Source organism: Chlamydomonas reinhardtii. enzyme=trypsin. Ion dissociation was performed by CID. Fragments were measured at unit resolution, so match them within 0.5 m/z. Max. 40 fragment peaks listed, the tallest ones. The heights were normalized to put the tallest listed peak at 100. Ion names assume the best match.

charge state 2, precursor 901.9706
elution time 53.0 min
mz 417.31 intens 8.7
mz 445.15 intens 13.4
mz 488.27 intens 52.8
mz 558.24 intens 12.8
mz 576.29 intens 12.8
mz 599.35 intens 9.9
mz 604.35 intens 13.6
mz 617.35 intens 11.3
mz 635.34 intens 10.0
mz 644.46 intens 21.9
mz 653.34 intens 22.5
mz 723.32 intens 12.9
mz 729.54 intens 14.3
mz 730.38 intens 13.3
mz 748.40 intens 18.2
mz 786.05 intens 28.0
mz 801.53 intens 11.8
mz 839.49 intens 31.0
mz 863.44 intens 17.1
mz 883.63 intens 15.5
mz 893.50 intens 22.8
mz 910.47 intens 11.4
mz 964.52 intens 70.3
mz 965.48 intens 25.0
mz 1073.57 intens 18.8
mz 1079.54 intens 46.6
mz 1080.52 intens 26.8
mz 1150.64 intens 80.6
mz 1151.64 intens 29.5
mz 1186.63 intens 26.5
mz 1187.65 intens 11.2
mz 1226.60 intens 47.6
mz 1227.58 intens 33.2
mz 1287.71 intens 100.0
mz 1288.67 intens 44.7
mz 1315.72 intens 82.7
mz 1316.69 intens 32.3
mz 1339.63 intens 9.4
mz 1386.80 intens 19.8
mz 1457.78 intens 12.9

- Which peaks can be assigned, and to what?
  488.27 [y4+], 617.35 [y5+ +E], 893.50 [y7+ +YL], 964.52 [y8+ +A], 1150.64 [y9+ +W], 1287.71 [y10+ +H], 644.46 [y10++], 1386.80 [y11+ +V], 1457.78 [y12+ +A], 729.54 [y12++], 786.05 [y13++ +I], 417.31 [b4+], 653.34 [b6+ +VH], 839.49 [b7+ +W], 910.47 [b8+ +A], 1073.57 [b9+ +Y], 1186.63 [b10+ +L], 1315.72 [b11+ +E], 599.35 [y5-H2O+], 635.34 [b6-H2O+], 965.48 [y8+ iso1], 1151.64 [y9+ iso1], 1187.65 [b10+ iso1], 1288.67 [y10+ iso1], 1316.69 [b11+ iso1]

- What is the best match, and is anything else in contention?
  TMIAVHWAYLEPMLK, 99%

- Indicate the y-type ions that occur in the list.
  y4, y5, y7, y8, y9, y10, y11, y12 and y13.

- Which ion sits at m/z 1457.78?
  m/z 1457.78: y12+, the last 12 residues (AVHWAYLEPMLK), charge 1+.